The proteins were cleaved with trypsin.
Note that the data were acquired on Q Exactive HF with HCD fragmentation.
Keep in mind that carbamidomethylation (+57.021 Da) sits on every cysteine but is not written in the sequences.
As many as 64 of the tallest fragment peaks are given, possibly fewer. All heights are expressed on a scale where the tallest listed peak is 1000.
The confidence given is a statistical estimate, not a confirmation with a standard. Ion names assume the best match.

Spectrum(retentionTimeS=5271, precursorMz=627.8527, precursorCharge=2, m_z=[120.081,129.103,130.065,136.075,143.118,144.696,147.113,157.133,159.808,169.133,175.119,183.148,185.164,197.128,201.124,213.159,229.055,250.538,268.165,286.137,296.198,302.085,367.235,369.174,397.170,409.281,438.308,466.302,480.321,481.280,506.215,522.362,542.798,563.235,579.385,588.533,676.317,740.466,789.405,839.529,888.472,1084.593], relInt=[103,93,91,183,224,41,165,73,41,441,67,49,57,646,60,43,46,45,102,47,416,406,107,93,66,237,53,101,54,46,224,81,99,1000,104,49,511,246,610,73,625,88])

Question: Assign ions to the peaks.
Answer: 175.119 is y1 +R, 506.215 is y4 +GCN, 563.235 is y5 +G, 676.317 is y6 +L, 789.405 is y7 +L, 888.472 is y8 +V, 1084.593 is y10 +PV, 542.798 is y10^2, 268.165 is b3 +GLP, 367.235 is b4 +V, 466.302 is b5 +V, 579.385 is b6 +L, 143.118 is a2, 438.308 is a5, 169.133 is internal PV-CO, 185.164 is internal VL-CO, 197.128 is internal PV, 213.159 is internal VL, 296.198 is internal PVV, 409.281 is internal LPVV, 522.362 is internal PVVLL

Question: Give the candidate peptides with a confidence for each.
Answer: GLPVVLLGGCNR
Probability: 99%

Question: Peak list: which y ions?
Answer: y1, y4, y5, y6, y7, y8 and y10.

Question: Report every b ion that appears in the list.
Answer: b3, b4, b5 and b6.

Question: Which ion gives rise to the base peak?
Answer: mz=563.235; ion=y5; description=the last 5 residues (GGCNR), charge 1+

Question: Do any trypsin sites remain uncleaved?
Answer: No.